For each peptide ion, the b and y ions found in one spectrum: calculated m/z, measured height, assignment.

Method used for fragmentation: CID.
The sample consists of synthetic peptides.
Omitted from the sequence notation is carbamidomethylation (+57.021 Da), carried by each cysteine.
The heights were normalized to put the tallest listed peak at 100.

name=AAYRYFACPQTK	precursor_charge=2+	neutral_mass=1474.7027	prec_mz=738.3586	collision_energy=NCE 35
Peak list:
248.160/7 <y(2)>
306.145/1 <b(3)>
376.219/1 <y(3)>
422.211/1 <b(7)++>
426.208/1 <y(7)++>
462.246/8 <b(4)>
473.272/48 <y(4)>
502.226/2 <b(8)++>
585.790/3 <y(9)++>
614.782/2 <b(10)++>
625.309/7 <b(5)>
633.302/12 <y(5)>
665.306/8 <b(11)++>
667.322/8 <y(10)++>
704.340/13 <y(6)>
772.378/16 <b(6)>
843.415/34 <b(7)>
851.408/8 <y(7)>
1003.445/100 <b(8)>
1014.471/13 <y(8)>
1100.498/2 <b(9)>
1170.572/1 <y(9)>
1228.557/29 <b(10)>
1329.604/16 <b(11)>
1333.636/1 <y(10)>

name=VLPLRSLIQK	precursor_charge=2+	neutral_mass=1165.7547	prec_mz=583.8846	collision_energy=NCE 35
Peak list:
213.160/3 <b(2)>
275.171/2 <y(2)>
294.689/1 <y(5)++>
310.213/1 <b(3)>
388.255/2 <y(3)>
423.297/1 <b(4)>
429.282/1 <y(7)++>
446.803/1 <b(8)++>
477.808/100 <y(8)++>
501.340/1 <y(4)>
510.832/1 <b(9)++>
534.350/9 <y(9)++>
579.398/1 <b(5)>
588.372/1 <y(5)>
666.430/1 <b(6)>
744.473/1 <y(6)>
779.514/4 <b(7)>
857.557/1 <y(7)>
892.598/13 <b(8)>
954.609/25 <y(8)>
1020.656/7 <b(9)>
1067.693/1 <y(9)>

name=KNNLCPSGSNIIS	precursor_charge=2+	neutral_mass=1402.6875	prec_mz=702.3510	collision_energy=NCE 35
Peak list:
219.134/4 <y(2)>
243.145/1 <b(2)>
332.218/1 <y(3)>
357.188/1 <b(3)>
364.181/1 <b(6)++>
436.208/4 <b(8)++>
446.261/1 <y(4)>
470.272/26 <b(4)>
533.293/1 <y(5)>
536.746/6 <b(10)++>
590.314/3 <y(6)>
593.288/92 <b(11)++>
630.303/100 <b(5)>
649.830/78 <b(12)++>
677.346/2 <y(7)>
727.356/2 <b(6)>
774.399/68 <y(8)>
814.388/8 <b(7)>
871.409/3 <b(8)>
934.430/26 <y(9)>
958.441/5 <b(9)>
1047.514/2 <y(10)>
1072.484/7 <b(10)>
1161.557/1 <y(11)>
1185.568/35 <b(11)>
1275.600/1 <y(12)>
1298.652/1 <b(12)>

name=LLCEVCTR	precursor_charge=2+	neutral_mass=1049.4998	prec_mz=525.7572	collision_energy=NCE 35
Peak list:
175.119/2 <y(1)>
227.175/17 <b(2)>
268.136/1 <y(4)++>
276.167/4 <y(2)>
387.206/15 <b(3)>
412.673/100 <y(6)++>
436.197/22 <y(3)>
469.215/14 <y(7)++>
516.249/31 <b(4)>
535.266/21 <y(4)>
615.317/11 <b(5)>
664.308/31 <y(5)>
775.348/4 <b(6)>
824.339/96 <y(6)>
876.395/2 <b(7)>
937.423/2 <y(7)>